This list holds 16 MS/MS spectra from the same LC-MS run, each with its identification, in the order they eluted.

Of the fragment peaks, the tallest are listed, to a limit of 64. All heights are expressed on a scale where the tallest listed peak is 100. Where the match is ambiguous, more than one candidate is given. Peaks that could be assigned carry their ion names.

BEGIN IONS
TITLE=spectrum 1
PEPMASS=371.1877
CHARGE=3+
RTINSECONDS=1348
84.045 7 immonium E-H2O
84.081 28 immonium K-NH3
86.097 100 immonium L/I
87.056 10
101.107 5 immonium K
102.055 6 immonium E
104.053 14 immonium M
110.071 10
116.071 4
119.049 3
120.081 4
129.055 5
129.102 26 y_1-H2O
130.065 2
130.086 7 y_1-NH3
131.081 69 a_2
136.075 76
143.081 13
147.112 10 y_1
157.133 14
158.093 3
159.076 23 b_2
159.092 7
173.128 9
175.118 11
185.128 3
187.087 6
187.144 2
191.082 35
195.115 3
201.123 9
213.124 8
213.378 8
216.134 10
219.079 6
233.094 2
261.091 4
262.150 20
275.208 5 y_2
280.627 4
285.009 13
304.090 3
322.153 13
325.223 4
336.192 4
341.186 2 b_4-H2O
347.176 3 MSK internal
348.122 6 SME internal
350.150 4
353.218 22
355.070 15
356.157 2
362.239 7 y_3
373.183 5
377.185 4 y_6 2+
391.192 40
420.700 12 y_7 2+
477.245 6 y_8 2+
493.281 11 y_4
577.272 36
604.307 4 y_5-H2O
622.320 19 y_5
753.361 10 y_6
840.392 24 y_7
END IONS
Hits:
* SAISMEMSKK (99%)
Precursor neutral mass: 1110.541 Da

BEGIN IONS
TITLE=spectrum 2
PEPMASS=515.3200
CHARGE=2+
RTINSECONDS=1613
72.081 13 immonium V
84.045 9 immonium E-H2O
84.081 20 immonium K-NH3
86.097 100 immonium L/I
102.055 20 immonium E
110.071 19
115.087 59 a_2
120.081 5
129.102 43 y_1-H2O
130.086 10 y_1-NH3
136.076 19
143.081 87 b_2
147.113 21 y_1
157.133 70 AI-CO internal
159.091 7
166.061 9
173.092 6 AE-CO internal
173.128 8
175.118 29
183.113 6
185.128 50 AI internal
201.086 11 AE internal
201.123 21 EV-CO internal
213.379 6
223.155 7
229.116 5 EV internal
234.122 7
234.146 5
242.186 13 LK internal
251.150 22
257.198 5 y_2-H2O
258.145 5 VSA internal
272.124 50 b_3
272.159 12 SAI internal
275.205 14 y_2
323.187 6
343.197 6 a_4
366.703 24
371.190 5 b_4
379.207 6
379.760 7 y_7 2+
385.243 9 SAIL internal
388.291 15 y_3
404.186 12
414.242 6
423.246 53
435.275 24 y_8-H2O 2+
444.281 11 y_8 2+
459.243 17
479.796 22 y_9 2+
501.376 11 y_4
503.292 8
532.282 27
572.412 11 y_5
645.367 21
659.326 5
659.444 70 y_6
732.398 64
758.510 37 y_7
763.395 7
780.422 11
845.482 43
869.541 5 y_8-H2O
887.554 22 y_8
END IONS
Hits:
* AAEVSAILKK (99%)
Precursor neutral mass: 1028.625 Da

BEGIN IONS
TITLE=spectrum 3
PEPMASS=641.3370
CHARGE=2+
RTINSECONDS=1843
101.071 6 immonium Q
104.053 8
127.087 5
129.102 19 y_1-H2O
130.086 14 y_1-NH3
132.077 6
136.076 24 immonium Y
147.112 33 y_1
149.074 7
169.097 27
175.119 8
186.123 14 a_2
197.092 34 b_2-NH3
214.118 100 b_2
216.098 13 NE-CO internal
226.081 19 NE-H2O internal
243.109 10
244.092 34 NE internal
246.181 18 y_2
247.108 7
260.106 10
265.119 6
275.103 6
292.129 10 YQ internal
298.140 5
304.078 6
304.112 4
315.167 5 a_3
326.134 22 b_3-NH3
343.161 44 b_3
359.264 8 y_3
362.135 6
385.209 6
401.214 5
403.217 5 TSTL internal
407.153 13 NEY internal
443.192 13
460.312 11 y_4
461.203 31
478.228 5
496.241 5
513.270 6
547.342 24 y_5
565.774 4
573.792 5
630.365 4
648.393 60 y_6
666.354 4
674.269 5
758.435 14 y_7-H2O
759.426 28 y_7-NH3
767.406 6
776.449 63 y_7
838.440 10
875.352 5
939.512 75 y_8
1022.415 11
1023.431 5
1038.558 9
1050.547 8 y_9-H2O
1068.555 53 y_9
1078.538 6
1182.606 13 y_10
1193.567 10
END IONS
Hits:
* VNEYQTSTLVK (99%)
Precursor neutral mass: 1280.659 Da

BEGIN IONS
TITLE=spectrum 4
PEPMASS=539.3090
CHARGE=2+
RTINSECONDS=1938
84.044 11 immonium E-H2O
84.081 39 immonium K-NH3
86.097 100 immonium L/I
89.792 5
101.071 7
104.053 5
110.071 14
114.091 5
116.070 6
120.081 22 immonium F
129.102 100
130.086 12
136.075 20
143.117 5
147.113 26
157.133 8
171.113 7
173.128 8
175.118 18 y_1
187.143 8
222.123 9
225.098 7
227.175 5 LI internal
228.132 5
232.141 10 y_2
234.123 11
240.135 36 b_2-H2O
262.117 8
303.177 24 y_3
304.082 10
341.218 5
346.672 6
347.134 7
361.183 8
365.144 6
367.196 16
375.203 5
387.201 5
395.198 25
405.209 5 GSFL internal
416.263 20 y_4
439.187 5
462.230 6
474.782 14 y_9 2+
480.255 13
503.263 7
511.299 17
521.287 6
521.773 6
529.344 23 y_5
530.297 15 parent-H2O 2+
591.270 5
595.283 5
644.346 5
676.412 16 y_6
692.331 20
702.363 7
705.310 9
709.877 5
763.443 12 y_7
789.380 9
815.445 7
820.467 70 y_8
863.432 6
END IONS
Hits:
* EKGSFLIAGR (99%)
Precursor neutral mass: 1076.603 Da

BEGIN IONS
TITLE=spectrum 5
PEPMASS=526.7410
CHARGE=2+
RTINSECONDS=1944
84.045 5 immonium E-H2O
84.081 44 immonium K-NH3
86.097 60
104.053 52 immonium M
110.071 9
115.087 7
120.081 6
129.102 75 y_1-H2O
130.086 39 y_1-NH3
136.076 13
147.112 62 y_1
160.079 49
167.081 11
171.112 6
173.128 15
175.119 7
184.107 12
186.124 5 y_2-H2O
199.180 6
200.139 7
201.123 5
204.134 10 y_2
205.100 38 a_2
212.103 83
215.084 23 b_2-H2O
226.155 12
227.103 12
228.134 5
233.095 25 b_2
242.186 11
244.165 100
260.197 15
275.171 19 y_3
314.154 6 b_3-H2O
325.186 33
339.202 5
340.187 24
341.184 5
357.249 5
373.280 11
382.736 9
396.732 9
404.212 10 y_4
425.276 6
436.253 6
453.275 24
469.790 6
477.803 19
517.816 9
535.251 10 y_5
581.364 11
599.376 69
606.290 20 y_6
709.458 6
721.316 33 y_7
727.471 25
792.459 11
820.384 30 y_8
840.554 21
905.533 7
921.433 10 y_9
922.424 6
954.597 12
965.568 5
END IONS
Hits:
* MTVDAMEAGK (99%)
Precursor neutral mass: 1051.467 Da

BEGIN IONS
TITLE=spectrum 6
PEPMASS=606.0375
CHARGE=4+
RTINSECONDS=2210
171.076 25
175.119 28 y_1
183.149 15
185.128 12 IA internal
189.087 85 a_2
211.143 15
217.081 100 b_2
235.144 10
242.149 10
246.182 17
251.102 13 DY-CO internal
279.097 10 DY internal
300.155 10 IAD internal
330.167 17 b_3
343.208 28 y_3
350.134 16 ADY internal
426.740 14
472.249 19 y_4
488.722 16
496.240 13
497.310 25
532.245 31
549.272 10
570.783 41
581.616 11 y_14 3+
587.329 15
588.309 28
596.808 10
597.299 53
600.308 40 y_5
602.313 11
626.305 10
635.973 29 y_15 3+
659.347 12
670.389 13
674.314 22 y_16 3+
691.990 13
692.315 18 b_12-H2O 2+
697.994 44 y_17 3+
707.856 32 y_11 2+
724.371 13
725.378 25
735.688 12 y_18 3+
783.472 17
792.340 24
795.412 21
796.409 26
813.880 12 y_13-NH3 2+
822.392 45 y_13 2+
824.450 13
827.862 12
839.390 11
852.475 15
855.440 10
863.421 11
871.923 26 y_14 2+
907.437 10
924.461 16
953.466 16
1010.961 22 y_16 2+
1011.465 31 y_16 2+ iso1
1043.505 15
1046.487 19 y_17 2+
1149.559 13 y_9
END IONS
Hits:
* SEIADYVNDHKEEYKQEPAR (99%)
Precursor neutral mass: 2420.121 Da

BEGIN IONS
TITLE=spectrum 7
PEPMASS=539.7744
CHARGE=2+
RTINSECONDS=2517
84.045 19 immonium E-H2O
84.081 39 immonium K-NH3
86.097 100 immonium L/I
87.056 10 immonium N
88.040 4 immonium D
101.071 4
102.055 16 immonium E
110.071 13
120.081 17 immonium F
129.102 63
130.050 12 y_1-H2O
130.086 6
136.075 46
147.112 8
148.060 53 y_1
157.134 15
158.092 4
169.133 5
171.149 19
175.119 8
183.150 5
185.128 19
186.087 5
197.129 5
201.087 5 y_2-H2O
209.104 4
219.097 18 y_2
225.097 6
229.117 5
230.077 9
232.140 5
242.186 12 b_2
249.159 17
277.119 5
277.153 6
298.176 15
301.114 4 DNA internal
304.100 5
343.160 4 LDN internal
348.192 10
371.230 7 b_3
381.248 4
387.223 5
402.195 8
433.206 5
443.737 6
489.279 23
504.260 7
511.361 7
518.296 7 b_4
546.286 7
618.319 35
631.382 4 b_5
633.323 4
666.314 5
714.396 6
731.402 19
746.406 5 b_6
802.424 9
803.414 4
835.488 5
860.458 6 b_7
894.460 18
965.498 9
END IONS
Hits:
* LKEFLDNAE (99%)
Precursor neutral mass: 1077.534 Da

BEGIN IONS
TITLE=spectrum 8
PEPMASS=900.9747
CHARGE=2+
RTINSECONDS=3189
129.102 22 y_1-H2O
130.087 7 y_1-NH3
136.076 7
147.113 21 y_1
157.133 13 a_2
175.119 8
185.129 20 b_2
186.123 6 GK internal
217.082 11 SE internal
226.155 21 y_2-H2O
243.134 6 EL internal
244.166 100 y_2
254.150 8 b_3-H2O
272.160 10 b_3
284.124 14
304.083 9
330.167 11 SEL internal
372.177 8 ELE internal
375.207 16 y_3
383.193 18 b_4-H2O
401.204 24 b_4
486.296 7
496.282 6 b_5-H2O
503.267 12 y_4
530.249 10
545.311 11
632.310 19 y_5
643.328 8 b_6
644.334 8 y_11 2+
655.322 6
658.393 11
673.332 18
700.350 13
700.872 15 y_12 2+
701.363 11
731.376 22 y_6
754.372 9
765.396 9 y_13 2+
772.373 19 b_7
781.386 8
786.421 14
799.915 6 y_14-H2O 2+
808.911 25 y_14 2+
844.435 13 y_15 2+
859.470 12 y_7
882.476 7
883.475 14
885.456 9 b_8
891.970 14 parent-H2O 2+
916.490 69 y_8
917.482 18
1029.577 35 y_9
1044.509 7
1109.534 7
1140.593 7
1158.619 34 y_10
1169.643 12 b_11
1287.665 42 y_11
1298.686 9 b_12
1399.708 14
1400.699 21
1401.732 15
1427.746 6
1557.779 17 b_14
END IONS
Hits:
* LASELEELGKVEQMPK (99%)
Precursor neutral mass: 1799.935 Da

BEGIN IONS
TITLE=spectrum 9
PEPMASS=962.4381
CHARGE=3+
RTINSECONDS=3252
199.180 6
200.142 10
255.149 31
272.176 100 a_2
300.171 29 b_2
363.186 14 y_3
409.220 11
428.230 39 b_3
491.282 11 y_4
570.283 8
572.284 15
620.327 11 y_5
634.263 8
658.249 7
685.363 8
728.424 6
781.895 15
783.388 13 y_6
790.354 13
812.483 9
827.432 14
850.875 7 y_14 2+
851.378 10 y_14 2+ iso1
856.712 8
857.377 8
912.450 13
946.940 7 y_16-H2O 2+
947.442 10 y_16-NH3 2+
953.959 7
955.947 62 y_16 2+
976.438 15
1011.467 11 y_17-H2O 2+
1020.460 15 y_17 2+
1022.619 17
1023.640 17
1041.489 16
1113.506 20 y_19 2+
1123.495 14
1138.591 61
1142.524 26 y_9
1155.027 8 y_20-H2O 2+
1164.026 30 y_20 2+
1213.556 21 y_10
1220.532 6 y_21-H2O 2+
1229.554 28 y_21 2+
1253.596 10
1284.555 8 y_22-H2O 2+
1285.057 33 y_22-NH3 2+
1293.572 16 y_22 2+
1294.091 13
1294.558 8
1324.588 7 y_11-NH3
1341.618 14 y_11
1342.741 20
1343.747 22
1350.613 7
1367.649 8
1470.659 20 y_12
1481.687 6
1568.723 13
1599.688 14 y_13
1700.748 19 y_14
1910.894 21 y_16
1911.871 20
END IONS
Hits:
* WIQMTGEEPLTEEQATEEYEKSEK (99%)
Precursor neutral mass: 2884.292 Da

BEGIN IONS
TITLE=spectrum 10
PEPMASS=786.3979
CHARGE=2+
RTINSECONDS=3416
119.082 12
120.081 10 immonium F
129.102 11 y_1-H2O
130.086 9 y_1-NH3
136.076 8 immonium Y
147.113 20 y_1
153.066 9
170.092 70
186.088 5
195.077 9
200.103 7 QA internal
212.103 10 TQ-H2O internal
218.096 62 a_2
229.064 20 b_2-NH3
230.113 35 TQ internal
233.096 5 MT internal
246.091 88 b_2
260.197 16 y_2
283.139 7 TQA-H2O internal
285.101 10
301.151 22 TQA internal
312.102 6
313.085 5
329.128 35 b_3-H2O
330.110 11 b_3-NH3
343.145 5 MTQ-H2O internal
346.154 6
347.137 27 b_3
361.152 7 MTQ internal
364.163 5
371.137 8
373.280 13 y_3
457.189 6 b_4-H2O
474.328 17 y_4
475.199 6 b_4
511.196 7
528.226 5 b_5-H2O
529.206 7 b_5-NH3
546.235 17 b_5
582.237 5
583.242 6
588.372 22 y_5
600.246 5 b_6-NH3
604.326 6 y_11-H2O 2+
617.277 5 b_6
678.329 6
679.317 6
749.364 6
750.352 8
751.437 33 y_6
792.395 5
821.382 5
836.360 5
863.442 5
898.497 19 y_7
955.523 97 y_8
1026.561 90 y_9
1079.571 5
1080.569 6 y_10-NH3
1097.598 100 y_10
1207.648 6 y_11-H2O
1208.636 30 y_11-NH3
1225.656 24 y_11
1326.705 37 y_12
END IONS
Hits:
* NMTQAAGFYNTLLK (99%)
Precursor neutral mass: 1570.781 Da

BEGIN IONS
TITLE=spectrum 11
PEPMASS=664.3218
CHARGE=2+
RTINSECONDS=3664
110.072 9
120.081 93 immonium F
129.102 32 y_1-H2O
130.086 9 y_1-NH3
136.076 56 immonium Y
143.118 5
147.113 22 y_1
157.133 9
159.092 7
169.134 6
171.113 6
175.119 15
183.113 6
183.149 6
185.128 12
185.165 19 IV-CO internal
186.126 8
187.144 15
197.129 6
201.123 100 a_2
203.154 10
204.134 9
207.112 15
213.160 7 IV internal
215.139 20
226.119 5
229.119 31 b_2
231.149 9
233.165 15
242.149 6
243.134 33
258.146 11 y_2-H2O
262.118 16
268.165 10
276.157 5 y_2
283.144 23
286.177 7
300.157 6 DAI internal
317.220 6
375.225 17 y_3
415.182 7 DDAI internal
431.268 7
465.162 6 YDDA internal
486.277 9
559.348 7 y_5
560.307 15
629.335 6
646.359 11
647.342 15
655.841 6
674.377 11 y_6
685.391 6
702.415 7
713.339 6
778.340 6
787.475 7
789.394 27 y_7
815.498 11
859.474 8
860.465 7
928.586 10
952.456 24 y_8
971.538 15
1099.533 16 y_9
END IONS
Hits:
* DIFYDDAIVEK (99%)
Precursor neutral mass: 1326.629 Da
Likely also present: LATLLIQSGIIGK (2+), giving 185.128 [b_2], 204.134 [y_2], 286.177 [b_3], 317.220 [y_3], 702.415 [y_7], 815.498 [y_8], 928.586 [y_9]

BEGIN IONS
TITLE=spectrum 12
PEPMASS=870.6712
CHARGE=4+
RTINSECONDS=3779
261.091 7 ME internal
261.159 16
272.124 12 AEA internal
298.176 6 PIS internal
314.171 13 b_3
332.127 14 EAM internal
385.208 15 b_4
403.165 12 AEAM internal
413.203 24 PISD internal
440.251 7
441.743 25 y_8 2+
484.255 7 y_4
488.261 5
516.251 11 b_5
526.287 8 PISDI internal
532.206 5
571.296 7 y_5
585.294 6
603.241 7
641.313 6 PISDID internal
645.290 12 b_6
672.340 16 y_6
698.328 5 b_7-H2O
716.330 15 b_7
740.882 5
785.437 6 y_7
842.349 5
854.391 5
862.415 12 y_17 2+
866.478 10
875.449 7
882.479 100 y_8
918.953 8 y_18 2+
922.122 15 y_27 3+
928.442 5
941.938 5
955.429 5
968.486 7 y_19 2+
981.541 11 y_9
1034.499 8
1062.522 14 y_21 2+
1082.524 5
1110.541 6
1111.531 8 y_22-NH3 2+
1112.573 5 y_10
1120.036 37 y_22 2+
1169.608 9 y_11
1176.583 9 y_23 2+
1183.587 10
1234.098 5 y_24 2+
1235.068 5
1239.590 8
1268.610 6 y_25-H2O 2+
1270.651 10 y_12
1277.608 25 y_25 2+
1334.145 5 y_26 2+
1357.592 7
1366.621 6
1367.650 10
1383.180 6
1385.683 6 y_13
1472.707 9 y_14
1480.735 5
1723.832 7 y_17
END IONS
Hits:
* LAEAMEAPISDIDGMVIGGHSDTGMVPLTSHATR (99%)
Precursor neutral mass: 3478.656 Da

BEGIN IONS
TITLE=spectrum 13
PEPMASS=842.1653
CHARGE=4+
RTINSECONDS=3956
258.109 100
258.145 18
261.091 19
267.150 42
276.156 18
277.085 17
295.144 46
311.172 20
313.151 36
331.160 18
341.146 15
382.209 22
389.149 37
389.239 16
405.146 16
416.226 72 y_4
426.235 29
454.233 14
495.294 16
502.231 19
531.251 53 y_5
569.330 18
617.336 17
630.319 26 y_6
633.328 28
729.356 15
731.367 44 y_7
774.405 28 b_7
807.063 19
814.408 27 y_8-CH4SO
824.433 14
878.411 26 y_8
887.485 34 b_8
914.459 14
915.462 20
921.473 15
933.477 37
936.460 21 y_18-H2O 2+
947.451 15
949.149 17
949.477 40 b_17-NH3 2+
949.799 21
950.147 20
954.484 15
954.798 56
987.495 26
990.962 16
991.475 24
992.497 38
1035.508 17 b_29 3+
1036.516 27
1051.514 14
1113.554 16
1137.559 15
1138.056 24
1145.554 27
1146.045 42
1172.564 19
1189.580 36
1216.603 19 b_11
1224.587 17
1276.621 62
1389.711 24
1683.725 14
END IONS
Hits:
* VLNDKFGIEEALM[Oxidation]TTVHATTATQM[Oxidation]TVDGPSR (90%)
Precursor neutral mass: 3364.632 Da

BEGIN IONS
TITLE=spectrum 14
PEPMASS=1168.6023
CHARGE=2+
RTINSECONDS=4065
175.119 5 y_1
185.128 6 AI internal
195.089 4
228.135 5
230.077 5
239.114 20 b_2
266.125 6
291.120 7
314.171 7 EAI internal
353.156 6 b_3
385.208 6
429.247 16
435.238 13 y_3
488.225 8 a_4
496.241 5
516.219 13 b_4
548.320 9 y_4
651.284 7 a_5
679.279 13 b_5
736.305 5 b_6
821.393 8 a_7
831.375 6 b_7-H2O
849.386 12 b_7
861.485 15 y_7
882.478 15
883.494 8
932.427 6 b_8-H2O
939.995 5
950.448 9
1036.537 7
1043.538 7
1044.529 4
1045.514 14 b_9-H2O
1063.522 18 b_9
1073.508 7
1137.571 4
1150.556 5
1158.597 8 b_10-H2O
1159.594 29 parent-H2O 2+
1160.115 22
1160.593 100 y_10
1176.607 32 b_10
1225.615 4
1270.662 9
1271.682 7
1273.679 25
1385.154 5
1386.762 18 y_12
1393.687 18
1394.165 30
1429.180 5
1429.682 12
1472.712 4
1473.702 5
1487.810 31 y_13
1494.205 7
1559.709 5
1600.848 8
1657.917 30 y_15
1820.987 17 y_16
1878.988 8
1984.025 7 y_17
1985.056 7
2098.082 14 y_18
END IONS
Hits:
* HTNYYGLTLIPSDEAILPYR (99%)
Precursor neutral mass: 2335.190 Da

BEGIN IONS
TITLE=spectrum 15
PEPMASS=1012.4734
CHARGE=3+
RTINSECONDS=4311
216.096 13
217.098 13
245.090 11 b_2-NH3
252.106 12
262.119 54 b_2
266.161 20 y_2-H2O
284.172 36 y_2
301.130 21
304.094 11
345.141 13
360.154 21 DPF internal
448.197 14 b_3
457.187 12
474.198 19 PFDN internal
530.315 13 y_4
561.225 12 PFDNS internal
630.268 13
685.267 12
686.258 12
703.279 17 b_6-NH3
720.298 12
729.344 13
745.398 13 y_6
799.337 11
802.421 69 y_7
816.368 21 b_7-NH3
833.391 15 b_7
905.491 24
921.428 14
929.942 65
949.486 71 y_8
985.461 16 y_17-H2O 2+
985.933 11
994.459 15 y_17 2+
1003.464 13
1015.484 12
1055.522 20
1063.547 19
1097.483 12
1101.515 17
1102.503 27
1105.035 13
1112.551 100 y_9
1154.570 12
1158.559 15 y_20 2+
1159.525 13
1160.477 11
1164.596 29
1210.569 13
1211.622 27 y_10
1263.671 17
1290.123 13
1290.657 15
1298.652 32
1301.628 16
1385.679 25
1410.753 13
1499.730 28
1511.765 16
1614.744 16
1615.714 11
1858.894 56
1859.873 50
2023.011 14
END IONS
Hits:
* FNWNSAISQDPFDNSTVYFGSQFVHK (90%)
Precursor neutral mass: 3034.398 Da

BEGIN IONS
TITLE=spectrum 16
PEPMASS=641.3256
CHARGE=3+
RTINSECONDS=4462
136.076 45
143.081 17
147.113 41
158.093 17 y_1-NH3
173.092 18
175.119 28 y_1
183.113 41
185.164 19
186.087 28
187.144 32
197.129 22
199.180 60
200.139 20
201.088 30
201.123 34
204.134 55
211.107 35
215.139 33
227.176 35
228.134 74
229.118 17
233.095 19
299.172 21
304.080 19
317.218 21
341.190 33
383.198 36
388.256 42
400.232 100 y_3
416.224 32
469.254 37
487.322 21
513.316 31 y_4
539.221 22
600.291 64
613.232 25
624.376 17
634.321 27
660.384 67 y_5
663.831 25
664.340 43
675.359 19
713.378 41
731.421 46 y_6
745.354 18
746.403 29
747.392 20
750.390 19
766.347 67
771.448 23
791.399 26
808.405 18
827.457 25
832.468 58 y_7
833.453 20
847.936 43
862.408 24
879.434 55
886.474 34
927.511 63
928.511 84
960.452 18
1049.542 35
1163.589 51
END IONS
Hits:
* GATIEFNEDITAFIPQR (90%)
Precursor neutral mass: 1920.955 Da

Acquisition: The sample originates from Maribacter sp. MAR_2009_72. Protein digestion was performed with trypsin. Measured on Q Exactive HF (HCD).